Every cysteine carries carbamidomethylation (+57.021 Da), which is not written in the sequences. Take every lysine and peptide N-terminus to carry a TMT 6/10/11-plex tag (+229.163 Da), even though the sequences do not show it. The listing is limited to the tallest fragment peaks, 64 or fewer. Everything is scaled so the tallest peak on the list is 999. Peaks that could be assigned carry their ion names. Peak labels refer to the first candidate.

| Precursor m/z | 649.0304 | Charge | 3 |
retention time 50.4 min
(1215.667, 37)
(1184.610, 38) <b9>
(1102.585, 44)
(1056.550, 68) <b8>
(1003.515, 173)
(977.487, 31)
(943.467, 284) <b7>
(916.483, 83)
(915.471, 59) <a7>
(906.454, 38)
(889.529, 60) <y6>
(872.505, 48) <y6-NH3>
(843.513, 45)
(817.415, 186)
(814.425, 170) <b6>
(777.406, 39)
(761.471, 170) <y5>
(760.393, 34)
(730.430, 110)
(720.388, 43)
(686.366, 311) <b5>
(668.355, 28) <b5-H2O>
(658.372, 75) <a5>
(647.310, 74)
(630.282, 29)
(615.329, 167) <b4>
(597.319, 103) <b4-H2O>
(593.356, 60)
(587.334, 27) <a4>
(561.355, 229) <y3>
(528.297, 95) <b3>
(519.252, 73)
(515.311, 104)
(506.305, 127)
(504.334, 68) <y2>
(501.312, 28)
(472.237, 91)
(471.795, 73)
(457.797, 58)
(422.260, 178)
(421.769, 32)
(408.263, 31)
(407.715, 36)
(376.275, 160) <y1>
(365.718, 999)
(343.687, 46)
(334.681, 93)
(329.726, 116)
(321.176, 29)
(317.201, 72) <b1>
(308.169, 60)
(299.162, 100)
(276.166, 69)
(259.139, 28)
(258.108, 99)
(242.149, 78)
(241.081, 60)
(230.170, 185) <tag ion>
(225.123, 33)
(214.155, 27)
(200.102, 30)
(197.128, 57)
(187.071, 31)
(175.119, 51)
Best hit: SPNSAQELQISGQK (firm)
PTMs: only the fixed ones
Molecular formula: C77[13C]8H143N21[15N]2O28
Calculated mass: 1944.0682 Da
Matched intensity: 39%
Bonds covered: 11 of 13
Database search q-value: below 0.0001
Protein match: EG:8D8.1 protein (fs(1)N, O76904)
Organism: Drosophila melanogaster
Precursor neutral mass: 1944.069 Da

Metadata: The sample originates from Drosophila melanogaster. Peptides were generated by digestion with trypsin. MS/MS on Orbitrap Fusion, fragmentation by HCD.